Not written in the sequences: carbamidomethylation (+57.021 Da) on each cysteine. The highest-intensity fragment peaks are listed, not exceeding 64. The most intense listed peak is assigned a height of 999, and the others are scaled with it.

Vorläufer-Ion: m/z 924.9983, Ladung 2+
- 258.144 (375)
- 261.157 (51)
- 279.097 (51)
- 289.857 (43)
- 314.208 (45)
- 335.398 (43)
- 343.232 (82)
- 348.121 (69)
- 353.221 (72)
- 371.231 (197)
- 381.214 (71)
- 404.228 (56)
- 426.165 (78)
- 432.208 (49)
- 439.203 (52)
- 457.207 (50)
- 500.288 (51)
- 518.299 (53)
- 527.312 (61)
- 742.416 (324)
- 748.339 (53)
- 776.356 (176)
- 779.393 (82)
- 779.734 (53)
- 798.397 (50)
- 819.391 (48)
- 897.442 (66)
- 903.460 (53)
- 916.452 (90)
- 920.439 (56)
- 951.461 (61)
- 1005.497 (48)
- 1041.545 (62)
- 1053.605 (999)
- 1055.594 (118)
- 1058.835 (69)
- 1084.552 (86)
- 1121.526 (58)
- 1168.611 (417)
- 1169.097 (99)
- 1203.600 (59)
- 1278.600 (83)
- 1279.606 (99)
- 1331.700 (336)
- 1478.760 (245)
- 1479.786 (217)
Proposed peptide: SVALFYDPTLPLGASAAR, 0.90
Modified residues: none; Molecular formula: C85H133N21O25; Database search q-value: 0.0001; Stretches of unproven order: S1-A3, P8-L10, P11-A14, S15-R18
Fragment matches: b3 at 258.144 | YD internal at 279.097 | a4 at 343.232 | b4-H2O at 353.221 | b4 at 371.231 | y4 at 404.228 | FYD internal at 426.165 | b5-H2O at 500.288 | b5 at 518.299 | y11^2+ at 527.312 | y8 at 742.416 | y11 at 1053.605 | y12 at 1168.611 | y13 at 1331.700 | y14 at 1478.760

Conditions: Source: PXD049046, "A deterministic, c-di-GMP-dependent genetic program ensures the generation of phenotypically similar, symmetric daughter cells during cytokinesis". Sample: Myxococcus xanthus. Cells with biotin 100 µM and cephalexin 35 µg/ml for 4 h; RIPA lysis, streptavidin bead enrichment, on-bead trypsin digest, C18 desalting; nanoLC C18 40 min gradient, Orbitrap Exploris 480, data-dependent acquisition. Experimental condition: material: cells; treatment: biotin 100 µM and cephalexin 35 µg/ml; time: 4 h; medium: 1% CTT liquid medium; extract: streptavidin enrichment of biotinylated proteins, on-bead tryptic digest. Digestion enzyme: trypsin. How were the spectra acquired? On Orbitrap Exploris 480, using HCD.